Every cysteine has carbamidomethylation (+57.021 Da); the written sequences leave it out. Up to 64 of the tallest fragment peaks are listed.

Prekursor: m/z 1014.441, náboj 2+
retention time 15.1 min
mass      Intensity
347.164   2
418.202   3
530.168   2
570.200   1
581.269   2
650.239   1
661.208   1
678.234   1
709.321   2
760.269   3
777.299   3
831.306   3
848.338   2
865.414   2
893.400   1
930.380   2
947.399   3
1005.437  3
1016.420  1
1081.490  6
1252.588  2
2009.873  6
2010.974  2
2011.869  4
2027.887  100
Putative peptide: QNGSCMVAVSEGVQYADGR (confidence 0.90)
Modifications: only the fixed ones | Molecular formula: C81H130N26O31S2 | Monoisotopic mass: 2026.8837 Da | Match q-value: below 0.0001 | Protein: Pyrophosphate--fructose 6-phosphate 1-phosphotransferase (pfp, B2UM45) | Precursor neutral mass: 2026.867 Da
Fragment annotation: 347.164 y(3), 418.202 y(4), 581.269 y(5), 709.321 y(6), 865.414 y(8), 1081.490 y(10), 893.400 y(17)^2, 678.234 b(6), 777.299 b(7), 848.338 b(8), 947.399 b(9), 530.168 b(5)-17, 661.208 b(6)-17, 760.269 b(7)-17, 831.306 b(8)-17, 930.380 b(9)-17, 1016.420 b(10)-18, 650.239 a(6), 1005.437 precursor-18^2, 2027.887 precursor

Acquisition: The sample material stems from Akkermansia muciniphila ATCC BAA-835. Sample conditions: strain: ATCC BAA-835; treatment: monoculture; medium: BHI base medium; material: cell pellet; time: 24 h. Proteins were subjected to digestion with trypsin. Instrument: timsTOF Pro.